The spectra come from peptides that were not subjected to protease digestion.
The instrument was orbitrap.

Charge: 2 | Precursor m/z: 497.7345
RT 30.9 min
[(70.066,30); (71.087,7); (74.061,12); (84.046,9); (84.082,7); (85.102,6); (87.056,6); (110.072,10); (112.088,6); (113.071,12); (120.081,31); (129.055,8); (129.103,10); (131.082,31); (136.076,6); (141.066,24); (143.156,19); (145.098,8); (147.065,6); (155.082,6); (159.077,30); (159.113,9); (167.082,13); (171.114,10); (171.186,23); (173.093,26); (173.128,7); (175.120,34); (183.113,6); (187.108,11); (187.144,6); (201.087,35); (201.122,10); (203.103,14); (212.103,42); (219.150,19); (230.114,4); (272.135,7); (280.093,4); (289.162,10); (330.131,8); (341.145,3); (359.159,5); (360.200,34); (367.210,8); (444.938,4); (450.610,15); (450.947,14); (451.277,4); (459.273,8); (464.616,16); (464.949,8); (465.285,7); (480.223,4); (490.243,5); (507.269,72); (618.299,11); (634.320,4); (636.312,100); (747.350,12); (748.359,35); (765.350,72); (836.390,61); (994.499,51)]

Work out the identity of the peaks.
74.061 = immonium T, 84.046 = immonium E-18, 87.056 = immonium N, 112.088 = immonium R-17, 120.081 = immonium F, 131.082 = a2, 141.066 = b2-18, 145.098 = TA-28 internal, 155.082 = TA-18 internal, 159.077 = b2, 173.093 = TA internal, 175.120 = y1, 201.087 = AE internal, 212.103 = b3-18, 230.114 = b3, 272.135 = y2-17, 289.162 = y2, 330.131 = AEE internal, 341.145 = b4-18, 359.159 = b4, 360.200 = y3, 490.243 = y4-17, 507.269 = y4, 618.299 = y5-18, 636.312 = y5, 747.350 = y6-18, 765.350 = y6, 836.390 = y7

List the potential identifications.
- GTAEEFANR [confident, 99%]

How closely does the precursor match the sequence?
Using the theoretical m/z of 497.7331, one obtains an error of +2.9 ppm.

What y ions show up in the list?
y1, y2, y3, y4, y5, y6 and y7.

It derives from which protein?
NADPH--cytochrome P450 reductase (POR, P16435), residues 89 to 97.